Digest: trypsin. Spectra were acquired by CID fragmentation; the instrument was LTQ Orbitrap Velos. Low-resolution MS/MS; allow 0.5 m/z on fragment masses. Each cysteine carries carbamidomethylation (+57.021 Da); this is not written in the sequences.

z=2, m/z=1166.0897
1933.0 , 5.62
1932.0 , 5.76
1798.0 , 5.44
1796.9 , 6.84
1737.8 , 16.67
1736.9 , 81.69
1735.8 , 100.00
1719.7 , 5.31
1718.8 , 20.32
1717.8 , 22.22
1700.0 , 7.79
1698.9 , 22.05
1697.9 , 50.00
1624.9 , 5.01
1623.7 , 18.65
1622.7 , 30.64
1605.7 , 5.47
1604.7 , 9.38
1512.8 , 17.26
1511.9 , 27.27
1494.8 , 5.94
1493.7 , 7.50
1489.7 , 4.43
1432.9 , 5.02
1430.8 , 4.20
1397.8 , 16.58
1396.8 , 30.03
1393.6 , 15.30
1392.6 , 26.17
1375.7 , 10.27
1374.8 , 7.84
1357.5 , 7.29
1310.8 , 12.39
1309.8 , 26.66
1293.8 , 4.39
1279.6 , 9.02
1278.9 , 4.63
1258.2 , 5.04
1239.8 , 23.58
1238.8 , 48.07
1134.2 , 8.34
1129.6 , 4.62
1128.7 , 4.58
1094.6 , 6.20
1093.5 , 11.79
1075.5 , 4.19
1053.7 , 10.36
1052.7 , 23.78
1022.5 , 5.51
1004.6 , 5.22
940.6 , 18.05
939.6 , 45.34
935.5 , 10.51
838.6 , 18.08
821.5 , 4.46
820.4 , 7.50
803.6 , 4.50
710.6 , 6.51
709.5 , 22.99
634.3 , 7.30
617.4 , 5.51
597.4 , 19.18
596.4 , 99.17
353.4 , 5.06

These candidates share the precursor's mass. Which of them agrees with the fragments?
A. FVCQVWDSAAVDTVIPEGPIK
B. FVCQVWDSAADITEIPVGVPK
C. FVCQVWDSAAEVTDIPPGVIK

Answer: B
Matched b and y ions: 11 for A, 22 for B and 16 for C.

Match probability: 99%
Peaks accounted for: 1735.8 is b15; 596.4 is y6; 1736.9 is b15 isotope; 1697.9 is y16; 1238.8 is y12; 939.6 is y9; 1622.7 is b14; 1396.8 is y14; 1511.9 is y15; 1309.8 is y13; 1392.6 is b12; 1052.7 is y10; 1239.8 is y12 isotope; 709.5 is y7; 1717.8 is b15-H2O; 1698.9 is y16 isotope; 597.4 is y6 isotope; 1623.7 is b14 isotope; 838.6 is y8; 940.6 is y9 isotope; 1512.8 is y15 isotope; 1397.8 is y14 isotope; 1393.6 is b12 isotope; 1310.8 is y13 isotope; 1093.5 is b9; 935.5 is b7; 1053.7 is y10 isotope; 1375.7 is b12-NH3; 1604.7 is b14-H2O; 1279.6 is b11; 1374.8 is b12-H2O; 820.4 is b6; 1493.7 is b13; 634.3 is b5; 1796.9 is y17; 710.6 is y7 isotope; 1094.6 is b9 isotope; 1932.0 is b17; 1933.0 is b17 isotope; 617.4 is b5-NH3; 1022.5 is b8; 1798.0 is y17 isotope; 1075.5 is b9-H2O